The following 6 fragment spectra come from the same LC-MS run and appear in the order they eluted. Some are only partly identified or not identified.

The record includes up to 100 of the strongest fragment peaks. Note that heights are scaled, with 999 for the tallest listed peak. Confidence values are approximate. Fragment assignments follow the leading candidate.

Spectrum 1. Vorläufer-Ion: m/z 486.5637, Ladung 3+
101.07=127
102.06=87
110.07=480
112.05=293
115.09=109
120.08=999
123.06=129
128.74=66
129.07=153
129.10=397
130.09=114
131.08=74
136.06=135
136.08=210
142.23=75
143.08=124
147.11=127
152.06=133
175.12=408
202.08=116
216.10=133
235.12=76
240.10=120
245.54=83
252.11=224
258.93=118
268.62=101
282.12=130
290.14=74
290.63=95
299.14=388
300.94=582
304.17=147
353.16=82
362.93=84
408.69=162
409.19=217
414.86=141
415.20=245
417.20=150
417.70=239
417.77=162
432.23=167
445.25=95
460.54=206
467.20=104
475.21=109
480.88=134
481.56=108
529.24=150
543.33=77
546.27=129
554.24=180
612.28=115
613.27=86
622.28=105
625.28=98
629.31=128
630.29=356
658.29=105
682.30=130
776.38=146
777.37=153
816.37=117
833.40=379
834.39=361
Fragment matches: 175.12 [y1 +R], 304.17 [y2 +E], 432.23 [y3 +Q], 546.27 [y4 +N], 629.31 [y5 +T(-h2o)], 776.38 [y6 +F], 833.40 [y7 +G], 417.20 [y7^2+], 414.86 [y11^3+], 216.10 [b2 +TN], 353.16 [b3 +H], 467.20 [b4 +N], 554.24 [b5 +S], 625.28 [b6 +A], 682.30 [b7 +G], 415.20 [y3-NH3], 529.24 [y4-NH3], 612.28 [y5-NH3], 816.37 [y7-NH3], 408.69 [y7-NH3^2+], 613.27 [y11-NH3^2+], 268.62 [b5-H2O^2+], 480.88 [parent-NH3^3+], 129.07 [internal AG], 202.08 [internal NS], 252.11 [internal NH], 101.07 [imm Q], 102.06 [imm E], 110.07 [imm H], 120.08 [imm F]
Candidate sequences:
1. TNHNSAGFT(-h2o)NQER (confidence 90%)
Modified residues: dehydration on T9
Precursor error: +17.1 ppm
Observed mass: 1456.669 Da

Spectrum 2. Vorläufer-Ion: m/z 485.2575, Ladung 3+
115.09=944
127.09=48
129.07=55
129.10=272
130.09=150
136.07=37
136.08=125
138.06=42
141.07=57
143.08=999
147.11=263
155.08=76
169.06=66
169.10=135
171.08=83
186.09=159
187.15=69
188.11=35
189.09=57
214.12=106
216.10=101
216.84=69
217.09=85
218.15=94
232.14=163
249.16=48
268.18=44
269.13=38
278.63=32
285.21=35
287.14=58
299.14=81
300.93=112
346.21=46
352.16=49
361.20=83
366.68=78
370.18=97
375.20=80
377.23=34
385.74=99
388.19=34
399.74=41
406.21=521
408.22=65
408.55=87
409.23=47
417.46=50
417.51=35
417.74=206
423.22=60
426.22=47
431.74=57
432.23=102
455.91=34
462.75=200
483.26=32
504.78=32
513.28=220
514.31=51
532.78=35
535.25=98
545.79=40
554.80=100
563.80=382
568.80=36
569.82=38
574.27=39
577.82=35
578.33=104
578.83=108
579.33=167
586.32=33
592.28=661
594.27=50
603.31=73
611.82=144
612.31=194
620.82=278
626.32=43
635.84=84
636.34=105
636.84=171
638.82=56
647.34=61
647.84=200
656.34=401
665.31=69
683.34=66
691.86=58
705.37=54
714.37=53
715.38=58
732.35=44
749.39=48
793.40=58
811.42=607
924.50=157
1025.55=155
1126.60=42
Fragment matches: 147.11 [y1 +K], 218.15 [y2 +A], 346.21 [y4 +GA], 811.42 [y8], 406.21 [y8^2+], 924.50 [y9 +L], 462.75 [y9^2+], 1025.55 [y10 +T], 513.28 [y10^2+], 1126.60 [y11 +T], 563.80 [y11^2+], 620.82 [y12^2+ +N], 656.34 [y13^2+ +A], 691.86 [y14^2+ +A], 143.08 [b2 +AA], 214.12 [b3 +A], 129.10 [y1-H2O], 130.09 [y1-NH3], 793.40 [y8-H2O], 554.80 [y11-H2O^2+], 611.82 [y12-H2O^2+], 612.31 [y12-NH3^2+], 647.34 [y13-H2O^2+], 647.84 [y13-NH3^2+], 626.32 [b7-NH3], 115.09 [a2], 129.07 [internal GA], 186.09 [internal AN], 188.11 [internal NT-CO], 216.10 [internal NT], 269.13 [internal ANT-H2O], 287.14 [internal ANT], 388.19 [internal ANTT], 594.27 [internal PH(cam)SSGA]
Candidate sequences:
1. AAANTTLPH(cam)SSGAAK (confidence 70%)
Observed mass: 1452.751 Da

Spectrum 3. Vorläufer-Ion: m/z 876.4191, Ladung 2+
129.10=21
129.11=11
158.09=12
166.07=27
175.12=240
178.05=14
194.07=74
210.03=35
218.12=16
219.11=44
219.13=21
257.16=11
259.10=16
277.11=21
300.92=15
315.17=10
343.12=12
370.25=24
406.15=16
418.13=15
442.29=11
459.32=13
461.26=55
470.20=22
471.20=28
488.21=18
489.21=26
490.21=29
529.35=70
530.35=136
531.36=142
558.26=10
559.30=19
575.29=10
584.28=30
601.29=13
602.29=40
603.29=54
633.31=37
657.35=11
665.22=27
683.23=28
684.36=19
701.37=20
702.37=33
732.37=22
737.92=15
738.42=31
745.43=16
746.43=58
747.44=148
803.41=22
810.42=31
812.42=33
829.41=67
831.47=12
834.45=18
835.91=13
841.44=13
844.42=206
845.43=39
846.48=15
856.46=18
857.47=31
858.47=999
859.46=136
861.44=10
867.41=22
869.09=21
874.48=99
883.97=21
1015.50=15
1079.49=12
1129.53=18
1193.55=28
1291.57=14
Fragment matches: 175.12 [y1 +R], 461.26 [y4 +GQT], 633.31 [y6 +GN(deam)], 732.37 [y7 +V], 803.41 [y8 +A], 1079.49 [y10 +M(ox)E], 1193.55 [y11 +N], 315.17 [b3 +KGE], 559.30 [b5 +MI], 1291.57 [b12], 158.09 [y1-NH3], 558.26 [y5-H2O], 844.42 [parent-CH4SO^2+], 867.41 [parent-H2O^2+], 129.11 [imm R]
Candidate sequences:
1. KGEMINM(ox)EAVGN(deam)GQTR (confidence 80%)
Observed mass: 1750.824 Da

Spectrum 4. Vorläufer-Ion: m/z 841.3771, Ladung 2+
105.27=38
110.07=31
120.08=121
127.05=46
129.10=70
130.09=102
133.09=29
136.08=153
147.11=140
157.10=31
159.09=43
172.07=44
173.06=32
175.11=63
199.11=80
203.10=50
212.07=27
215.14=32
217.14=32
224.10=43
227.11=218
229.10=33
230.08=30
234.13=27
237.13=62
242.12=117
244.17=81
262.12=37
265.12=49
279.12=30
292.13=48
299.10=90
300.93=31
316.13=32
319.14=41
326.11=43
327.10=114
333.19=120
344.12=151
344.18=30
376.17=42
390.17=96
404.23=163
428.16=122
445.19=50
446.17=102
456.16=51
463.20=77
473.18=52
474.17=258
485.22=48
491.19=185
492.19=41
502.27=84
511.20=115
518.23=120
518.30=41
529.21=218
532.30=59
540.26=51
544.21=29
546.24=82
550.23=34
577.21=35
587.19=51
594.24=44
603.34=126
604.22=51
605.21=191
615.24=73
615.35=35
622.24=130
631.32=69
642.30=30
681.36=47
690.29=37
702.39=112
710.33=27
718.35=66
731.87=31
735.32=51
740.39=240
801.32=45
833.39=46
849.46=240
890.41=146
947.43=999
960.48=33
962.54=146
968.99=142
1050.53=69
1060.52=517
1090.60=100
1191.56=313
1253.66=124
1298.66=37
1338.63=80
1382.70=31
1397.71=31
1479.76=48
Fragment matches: 147.11 [y1 +K], 333.19 [y2 +W], 404.23 [y3 +A], 532.30 [y4 +Q], 603.34 [y5 +A], 833.39 [y7 +DD], 890.41 [y8 +G], 947.43 [y9 +G], 1060.52 [y10 +I], 1191.56 [y11 +M], 1338.63 [y12 +F], 173.06 [b2 +N(deam)G], 230.08 [b3 +G], 344.12 [b4 +N], 491.19 [b5 +F], 622.24 [b6 +M], 735.32 [b7 +I], 129.10 [y1-H2O], 130.09 [y1-NH3], 212.07 [b3-H2O], 326.11 [b4-H2O], 327.10 [b4-NH3], 473.18 [b5-H2O], 474.17 [b5-NH3], 604.22 [b6-H2O], 605.21 [b6-NH3], 316.13 [a4], 463.20 [a5], 594.24 [a6], 172.07 [internal GN], 229.10 [internal GGN], 234.13 [internal NF-CO], 262.12 [internal NF], 279.12 [internal FM], 319.14 [internal GNF], 376.17 [internal GGNF], 120.08 [imm F], 159.09 [imm W]
Candidate sequences:
1. N(deam)GGNFMIGGDDAQAWK (confidence 90%)
2. NGGN(deam)FMIGGDDAQAWK (confidence 10%)
These differ only in where the modification sits.
Modified residues: deamidation on N1
Precursor error: +11.5 ppm
From protein: Decarboxylating 6-phosphogluconate dehydrogenase (gnd, A0AB35G114)
Observed mass: 1680.740 Da

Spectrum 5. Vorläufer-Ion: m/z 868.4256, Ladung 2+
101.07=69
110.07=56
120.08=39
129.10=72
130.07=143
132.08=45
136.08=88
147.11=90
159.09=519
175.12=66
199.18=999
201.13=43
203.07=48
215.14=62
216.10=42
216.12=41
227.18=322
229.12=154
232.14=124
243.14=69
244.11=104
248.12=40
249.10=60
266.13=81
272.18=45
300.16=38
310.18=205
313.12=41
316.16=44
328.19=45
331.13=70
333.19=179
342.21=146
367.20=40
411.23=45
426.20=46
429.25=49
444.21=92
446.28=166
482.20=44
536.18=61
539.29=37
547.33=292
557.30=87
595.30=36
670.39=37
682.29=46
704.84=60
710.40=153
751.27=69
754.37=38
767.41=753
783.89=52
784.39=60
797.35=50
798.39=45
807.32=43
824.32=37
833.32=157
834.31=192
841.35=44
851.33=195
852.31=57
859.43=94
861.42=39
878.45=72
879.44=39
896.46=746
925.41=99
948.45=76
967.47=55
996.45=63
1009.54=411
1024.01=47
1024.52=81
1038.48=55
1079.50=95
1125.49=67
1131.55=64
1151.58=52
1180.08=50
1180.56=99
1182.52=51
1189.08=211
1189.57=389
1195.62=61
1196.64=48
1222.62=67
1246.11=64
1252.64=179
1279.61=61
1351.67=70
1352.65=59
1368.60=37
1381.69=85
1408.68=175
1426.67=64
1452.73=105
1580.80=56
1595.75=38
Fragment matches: 147.11 [y1 +K], 310.18 [y2 +Y], 861.42 [y6], 948.45 [y7 +S], 1079.50 [y8 +M], 1279.61 [y10 +SL], 754.37 [y12^2+ +VE], 229.12 [b2 +LD], 328.19 [b3 +V], 1426.67 [b12], 129.10 [y1-H2O], 201.13 [a2], 859.43 [parent-H2O^2+], 110.07 [imm H], 136.08 [imm Y]
Candidate sequences:
1. LDVESLMSH(cam)ELDYK (confidence 30%)
Observed mass: 1734.837 Da

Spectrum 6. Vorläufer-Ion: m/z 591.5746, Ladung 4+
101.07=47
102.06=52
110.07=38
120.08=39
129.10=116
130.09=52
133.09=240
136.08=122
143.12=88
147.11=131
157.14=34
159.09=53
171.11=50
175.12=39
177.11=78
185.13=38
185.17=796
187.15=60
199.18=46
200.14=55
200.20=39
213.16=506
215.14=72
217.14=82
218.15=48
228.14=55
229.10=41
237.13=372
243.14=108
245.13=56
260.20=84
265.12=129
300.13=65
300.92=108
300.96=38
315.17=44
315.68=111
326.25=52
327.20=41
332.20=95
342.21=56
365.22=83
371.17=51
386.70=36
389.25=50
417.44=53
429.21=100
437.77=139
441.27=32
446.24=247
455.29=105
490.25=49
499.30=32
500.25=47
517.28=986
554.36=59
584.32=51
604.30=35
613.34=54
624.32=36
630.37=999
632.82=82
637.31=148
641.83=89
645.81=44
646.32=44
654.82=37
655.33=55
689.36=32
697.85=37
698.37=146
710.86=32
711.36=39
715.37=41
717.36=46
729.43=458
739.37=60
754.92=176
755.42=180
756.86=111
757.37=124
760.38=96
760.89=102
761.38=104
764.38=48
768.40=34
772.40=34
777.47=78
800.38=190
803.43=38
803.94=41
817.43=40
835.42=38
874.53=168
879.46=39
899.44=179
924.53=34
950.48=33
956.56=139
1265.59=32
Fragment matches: 147.11 [y1 +K], 218.15 [y2 +A], 332.20 [y3 +N], 446.24 [y4 +N], 517.28 [y5 +A], 630.37 [y6 +L], 315.68 [y6^2+], 729.43 [y7 +V], 365.22 [y7^2+], 956.56 [y10 +GGI], 213.16 [b2 +VI], 326.25 [b3 +I], 455.29 [b4 +E], 554.36 [b5 +V], 879.46 [b8 +TE(al)A], 950.48 [b9 +A], 129.10 [y1-H2O], 130.09 [y1-NH3], 200.14 [y2-H2O], 315.17 [y3-NH3], 429.21 [y4-NH3], 500.25 [y5-NH3], 613.34 [y6-NH3], 185.17 [a2], 143.12 [internal GI-CO], 157.14 [internal LA-CO], 171.11 [internal GI], 185.13 [internal LA], 215.14 [internal IE-CO], 228.14 [internal GGI], 229.10 [internal NN], 243.14 [internal IE], 300.13 [internal ANN], 327.20 [internal VGGI], 342.21 [internal IEV], 371.17 [internal ANNA], 101.07 [imm Q], 102.06 [imm E]
Candidate sequences:
1. VIIEVTEAAEQTVGGIVLANNAK with an aluminium ion in place of three protons (+23.958 Da) (unlocalised) (confidence 90%)
Observed mass: 2362.269 Da

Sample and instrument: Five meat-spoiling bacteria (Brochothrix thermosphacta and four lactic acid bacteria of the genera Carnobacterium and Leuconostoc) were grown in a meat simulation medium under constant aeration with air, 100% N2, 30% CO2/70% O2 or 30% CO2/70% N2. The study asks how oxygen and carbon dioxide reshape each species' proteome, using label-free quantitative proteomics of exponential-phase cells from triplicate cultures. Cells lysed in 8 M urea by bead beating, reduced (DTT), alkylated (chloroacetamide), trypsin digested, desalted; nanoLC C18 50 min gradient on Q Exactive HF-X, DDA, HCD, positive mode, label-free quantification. Experimental condition: material: bacterial cells; medium: meat simulation medium; time: exponential growth phase. The digestion used trypsin. Mass spectrometer Q Exactive HF-X, fragmentation HCD.